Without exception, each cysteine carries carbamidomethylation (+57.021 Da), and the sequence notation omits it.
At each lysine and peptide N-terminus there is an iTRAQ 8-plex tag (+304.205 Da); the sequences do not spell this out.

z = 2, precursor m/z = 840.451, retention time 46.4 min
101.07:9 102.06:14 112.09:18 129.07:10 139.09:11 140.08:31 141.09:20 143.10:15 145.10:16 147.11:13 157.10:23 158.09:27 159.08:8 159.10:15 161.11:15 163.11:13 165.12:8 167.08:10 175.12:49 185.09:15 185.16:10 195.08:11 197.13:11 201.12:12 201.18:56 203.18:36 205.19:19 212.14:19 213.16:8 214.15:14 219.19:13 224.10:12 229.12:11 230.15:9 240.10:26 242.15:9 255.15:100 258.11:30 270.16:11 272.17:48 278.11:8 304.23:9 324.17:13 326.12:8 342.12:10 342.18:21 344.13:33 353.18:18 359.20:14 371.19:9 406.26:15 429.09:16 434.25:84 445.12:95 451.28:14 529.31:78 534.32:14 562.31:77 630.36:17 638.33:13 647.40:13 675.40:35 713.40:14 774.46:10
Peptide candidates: {"EQLVEM[Oxidation]TGLSPR": 0.99}
Calculated monoisotopic mass: 1678.8867 Da | Share of listed intensity explained: 54% | Bonds covered: 9 of 11 | Order not shown by the fragments: E5-M6, G8-L9
Peak labels: 255.15: y2-NH3; 434.25: b1; 529.31: y5; 562.31: b2; 175.12: y1; 272.17: y2; 675.40: b3; 158.09: y1-NH3; 157.10: int. SP-CO; 342.18: y3-NH3; 112.09: imm. R-NH3; 630.36: y6; 185.09: int. SP; 406.26: a1; 102.06: imm. E; 214.15: int. QL-CO; 713.40: y7-CH4SO; 534.32: a2; 359.20: y3; 647.40: a3; 201.12: int. LS; 229.12: int. VE; 185.16: int. LV-CO; 167.08: int. SP-H2O; 774.46: b4; 242.15: int. QL; 101.07: imm. Q; 213.16: int. LV; 159.08: int. TG

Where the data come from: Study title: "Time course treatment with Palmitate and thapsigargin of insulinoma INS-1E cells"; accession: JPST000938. In terms of species, the sample is from Rattus rattus. Sample conditions: material: INS-1E insulinoma cells; strain: INS-1E. Proteins were subjected to digestion with trypsin. Spectra were recorded on LTQ Orbitrap Velos using HCD fragmentation.